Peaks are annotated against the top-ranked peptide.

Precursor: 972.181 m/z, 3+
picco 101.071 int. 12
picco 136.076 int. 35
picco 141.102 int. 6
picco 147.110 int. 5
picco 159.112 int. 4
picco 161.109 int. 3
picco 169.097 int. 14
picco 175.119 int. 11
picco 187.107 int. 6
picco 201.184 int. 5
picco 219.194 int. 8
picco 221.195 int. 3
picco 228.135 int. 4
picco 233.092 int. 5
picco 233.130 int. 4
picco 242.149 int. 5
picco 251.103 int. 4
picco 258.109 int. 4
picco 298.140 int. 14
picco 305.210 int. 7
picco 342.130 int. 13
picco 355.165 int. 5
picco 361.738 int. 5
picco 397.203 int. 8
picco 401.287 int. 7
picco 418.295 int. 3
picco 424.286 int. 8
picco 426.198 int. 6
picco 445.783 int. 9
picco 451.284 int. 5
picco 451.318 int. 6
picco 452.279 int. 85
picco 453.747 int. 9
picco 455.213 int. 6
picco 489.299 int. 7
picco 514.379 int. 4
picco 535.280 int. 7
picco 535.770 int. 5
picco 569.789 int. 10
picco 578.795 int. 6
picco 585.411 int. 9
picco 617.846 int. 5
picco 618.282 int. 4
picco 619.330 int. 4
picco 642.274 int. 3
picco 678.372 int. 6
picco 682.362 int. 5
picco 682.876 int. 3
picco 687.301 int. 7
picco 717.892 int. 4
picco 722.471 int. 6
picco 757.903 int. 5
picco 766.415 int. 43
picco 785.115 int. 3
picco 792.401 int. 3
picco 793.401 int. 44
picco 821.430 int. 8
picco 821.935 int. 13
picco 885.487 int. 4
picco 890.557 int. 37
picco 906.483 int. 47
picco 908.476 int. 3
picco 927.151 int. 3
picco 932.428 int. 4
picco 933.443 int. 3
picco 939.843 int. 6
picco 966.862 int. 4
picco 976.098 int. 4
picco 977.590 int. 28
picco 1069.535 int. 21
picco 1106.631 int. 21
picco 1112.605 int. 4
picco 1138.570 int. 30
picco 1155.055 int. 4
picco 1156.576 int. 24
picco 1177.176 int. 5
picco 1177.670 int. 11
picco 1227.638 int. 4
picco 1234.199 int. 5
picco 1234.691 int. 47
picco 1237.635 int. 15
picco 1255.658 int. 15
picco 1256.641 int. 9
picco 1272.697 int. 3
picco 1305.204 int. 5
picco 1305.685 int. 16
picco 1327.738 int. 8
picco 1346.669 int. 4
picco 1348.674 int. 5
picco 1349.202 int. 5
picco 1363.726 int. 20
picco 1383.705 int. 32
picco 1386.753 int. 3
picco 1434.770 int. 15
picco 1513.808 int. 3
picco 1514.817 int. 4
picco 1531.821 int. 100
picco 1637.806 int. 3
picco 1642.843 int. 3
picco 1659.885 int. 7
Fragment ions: 175.119 y1; 401.287 y3; 514.379 y4; 585.411 y5; 722.471 y6; 361.738 y6 2+; 890.557 y8; 445.783 y8 2+; 977.590 y9; 489.299 y9 2+; 1106.631 y10; 1177.670 y11; 1234.691 y12; 617.846 y12 2+; 1363.726 y13; 682.362 y13 2+; 1434.770 y14; 717.892 y14 2+; 1531.821 y15; 766.415 y15 2+; 1659.885 y16; 452.279 b1; 678.372 b3; 793.401 b4; 906.483 b5; 1069.535 b6; 1156.576 b7; 1255.658 b8; 1383.705 b9; 1513.808 y15-H2O; 1514.817 y15-NH3; 757.903 y15-NH3 2+; 1642.843 y16-NH3; 821.430 y16-H2O 2+; 821.935 y16-NH3 2+; 1138.570 b7-H2O; 1237.635 b8-H2O; 424.286 a1; 141.102 internal-PA-CO; 159.112 internal-SV-CO; 169.097 internal-PA; 187.107 internal-SV; 228.135 internal-VQ; 233.092 internal-YS-H2O; 251.103 internal-YS; 258.109 internal-AEG; 298.140 internal-PAE; 342.130 internal-PED; 426.198 internal-QPAE; 455.213 internal-PEDI; 101.071 imm. Q; 136.076 imm. Y; 305.210 whole tag
Top hit: [iTRAQ8plex]-FPEDIYSVQPAEGAESPAHALLLR
Posterior probability: 0.99
Share of listed intensity explained: 79%
Backbone bonds with an ion: 20 of 23
Source protein: phosphoglycerate dehydrogenase (PTTT1_LOCUS38506, A0A8J9SD13)
Protein positions: 68-91
Order not fixed by the main ion series: P2-E3, P17-A18

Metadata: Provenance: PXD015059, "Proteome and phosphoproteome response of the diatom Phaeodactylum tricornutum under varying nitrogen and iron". The sample material stems from Phaeodactylum tricornutum. Conditions of this sample: material: cells. Proteins were cut into peptides with trypsin. The instrument used was LTQ Orbitrap Velos.